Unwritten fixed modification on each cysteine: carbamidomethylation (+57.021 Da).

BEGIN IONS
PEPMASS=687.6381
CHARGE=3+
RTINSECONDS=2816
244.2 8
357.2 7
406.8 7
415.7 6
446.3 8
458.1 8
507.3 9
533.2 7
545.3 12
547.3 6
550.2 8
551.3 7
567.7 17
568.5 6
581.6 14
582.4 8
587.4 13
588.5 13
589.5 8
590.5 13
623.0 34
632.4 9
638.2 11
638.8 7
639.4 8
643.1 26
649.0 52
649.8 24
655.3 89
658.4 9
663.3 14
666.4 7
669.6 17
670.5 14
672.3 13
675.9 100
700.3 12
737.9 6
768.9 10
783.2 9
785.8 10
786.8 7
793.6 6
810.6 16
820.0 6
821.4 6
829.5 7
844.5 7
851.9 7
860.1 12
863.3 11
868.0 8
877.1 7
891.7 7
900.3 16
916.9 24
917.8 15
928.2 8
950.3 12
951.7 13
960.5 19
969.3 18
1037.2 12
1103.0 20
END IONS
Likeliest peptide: LDNVS[+79.9663]HT[+79.9663]PSSYIETLPK
Chance of being right: 65%
Competing matches: LDNVSHT[+79.9663]PS[+79.9663]SYIETLPK (20%)
Too few site-determining ions to place the modification firmly.
From protein: Nucleosome assembly protein 1-like 4 (Nap1l4, Q78ZA7) | Protein positions: 45-61 | Taxon: Mus musculus
Peak labels under the best match: y2 244.2 | y3 357.2 | y5 587.4 | y6 700.3 | y7 863.3 | y11^2 658.4 | y13^2 810.6 | y14^2 860.1 | y15^2 916.9 | b12^2 737.9 | y15-H3PO4^2 868.0 | b7-H3PO4 829.5 | b9-H3PO4^2 507.3 | b9-H2O^2 547.3 | b11-H3PO4^2 632.4 | b11-H2O^2 672.3 | b15-H2O^2 900.3 | y10^2 or y14-H2O^3 567.7 | precursor-H3PO4^3 655.3

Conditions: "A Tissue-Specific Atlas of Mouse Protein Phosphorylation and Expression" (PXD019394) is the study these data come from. The sample is from Mus musculus. Experimental condition: run type: fraction series; material: testis; extract: phosphopeptides, SCX-IMAC enrichment; fraction: 4. Digestion was done with trypsin. Mass spectrometer: LTQ Orbitrap. Fragmentation method: CID. Low-resolution MS/MS; allow 0.5 m/z on fragment masses.